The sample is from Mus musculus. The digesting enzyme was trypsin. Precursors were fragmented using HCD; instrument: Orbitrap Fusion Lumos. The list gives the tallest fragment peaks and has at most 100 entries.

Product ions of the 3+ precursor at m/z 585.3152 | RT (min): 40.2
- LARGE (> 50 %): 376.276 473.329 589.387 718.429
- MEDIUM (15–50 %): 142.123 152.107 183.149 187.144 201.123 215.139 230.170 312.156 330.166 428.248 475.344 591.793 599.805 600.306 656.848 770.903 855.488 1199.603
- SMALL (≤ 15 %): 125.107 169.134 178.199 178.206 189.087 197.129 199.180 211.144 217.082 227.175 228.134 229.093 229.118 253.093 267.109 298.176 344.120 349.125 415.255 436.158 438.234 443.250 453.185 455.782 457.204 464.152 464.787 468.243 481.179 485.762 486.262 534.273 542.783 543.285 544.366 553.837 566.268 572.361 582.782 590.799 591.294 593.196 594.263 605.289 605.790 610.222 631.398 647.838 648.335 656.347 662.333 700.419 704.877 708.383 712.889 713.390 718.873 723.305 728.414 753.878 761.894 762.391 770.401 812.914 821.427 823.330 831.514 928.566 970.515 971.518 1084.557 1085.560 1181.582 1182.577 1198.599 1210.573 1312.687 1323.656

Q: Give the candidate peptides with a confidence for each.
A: LTDIINNDHENVK(tmt)
Estimated confidence: 0.99

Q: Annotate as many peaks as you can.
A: a2 (187.144) | internal TD-CO (189.087) | b2-H2O (197.129) | internal II-CO (199.180) | internal DI-CO (201.123) | b2 (215.139) | internal TD (217.082) | internal II (227.175) | internal IN (228.134) | internal NN (229.093) | internal DI (229.118) | tag ion (230.170) | internal DH (253.093) | internal HE (267.109) | b3-H2O (312.156) | b3 (330.166) | internal NND (344.120) | y1 (376.276) | a4 (415.255) | y5^2 (428.248) | b4 (443.250) | internal INND (457.204) | y2 (475.344) | internal NNDH (481.179) | y6^2 (485.762) | y6^2 iso1 (486.262) | y7-NH3^2 (534.273) | y7^2 (542.783) | y3-NH3 (572.361) | y3 (589.387) | y8-H2O^2 (590.799) | y8-NH3^2 (591.294) | y8^2 (599.805) | y9-NH3^2 (647.838) | y9^2 (656.347) | y4-H2O (700.419) | y10^2 (712.889) | y4 (718.429) | y11-NH3^2 (761.894) | y11-NH3^2 iso1 (762.391) | y11^2 (770.401) | y5 (855.488) | y6 (970.515) | y6 iso1 (971.518) | y7 (1084.557) | y8-NH3 (1181.582) | y8-NH3 iso1 (1182.577) | y8 (1198.599)

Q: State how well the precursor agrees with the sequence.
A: Calculated m/z 585.3142 implies an error of +1.6 ppm.

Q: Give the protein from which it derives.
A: Glycerol-3-phosphate dehydrogenase 1-like protein (Gpd1l, Q3ULJ0), residues 52 to 64.

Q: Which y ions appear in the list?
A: y1, y2, y3, y4, y5, y6, y7, y8, y9, y10 and y11.

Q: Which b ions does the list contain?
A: b2, b3 and b4.